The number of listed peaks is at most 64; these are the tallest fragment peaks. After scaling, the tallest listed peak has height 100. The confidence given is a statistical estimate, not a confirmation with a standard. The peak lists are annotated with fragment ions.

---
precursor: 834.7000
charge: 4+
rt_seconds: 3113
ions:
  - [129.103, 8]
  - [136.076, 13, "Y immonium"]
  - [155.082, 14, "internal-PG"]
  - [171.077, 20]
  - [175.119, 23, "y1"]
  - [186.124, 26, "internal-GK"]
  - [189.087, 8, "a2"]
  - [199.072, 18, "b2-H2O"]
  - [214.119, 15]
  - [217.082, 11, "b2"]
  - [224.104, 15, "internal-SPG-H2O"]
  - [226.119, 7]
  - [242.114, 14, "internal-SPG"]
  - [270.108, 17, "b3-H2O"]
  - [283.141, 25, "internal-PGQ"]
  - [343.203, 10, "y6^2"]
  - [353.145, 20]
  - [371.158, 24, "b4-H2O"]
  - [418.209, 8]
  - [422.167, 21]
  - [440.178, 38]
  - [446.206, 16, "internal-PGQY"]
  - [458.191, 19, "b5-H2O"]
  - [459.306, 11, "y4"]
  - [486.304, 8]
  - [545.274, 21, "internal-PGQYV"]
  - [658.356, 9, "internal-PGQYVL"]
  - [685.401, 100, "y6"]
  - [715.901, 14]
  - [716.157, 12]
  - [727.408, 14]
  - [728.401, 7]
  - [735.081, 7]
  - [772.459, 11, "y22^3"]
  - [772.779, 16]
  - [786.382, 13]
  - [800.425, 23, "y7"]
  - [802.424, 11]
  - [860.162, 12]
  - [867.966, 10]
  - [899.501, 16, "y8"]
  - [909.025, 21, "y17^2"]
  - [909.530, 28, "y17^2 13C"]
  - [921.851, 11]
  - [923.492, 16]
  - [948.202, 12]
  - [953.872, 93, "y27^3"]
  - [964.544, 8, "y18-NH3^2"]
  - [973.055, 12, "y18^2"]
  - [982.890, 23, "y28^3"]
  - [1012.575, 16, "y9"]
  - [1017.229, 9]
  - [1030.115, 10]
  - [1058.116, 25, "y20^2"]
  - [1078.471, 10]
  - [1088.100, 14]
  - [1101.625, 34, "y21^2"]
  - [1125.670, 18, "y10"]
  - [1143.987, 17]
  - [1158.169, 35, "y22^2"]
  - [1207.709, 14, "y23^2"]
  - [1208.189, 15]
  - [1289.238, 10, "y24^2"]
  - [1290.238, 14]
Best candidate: ESATSPGQYVLSGLQGGQAKHLLLVDPEGKVR isolated at M+1
Match probability: 0.85
Alternative assignments: other (0.15)
Modified residues: none; Matched intensity: 67%; Backbone bonds with an ion: 17 of 31; Neutral mass: 3334.771 Da (M+1 peak)

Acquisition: Origin (species): Homo sapiens. The peptides come from proteins digested with trypsin. Fragmentation type: HCD.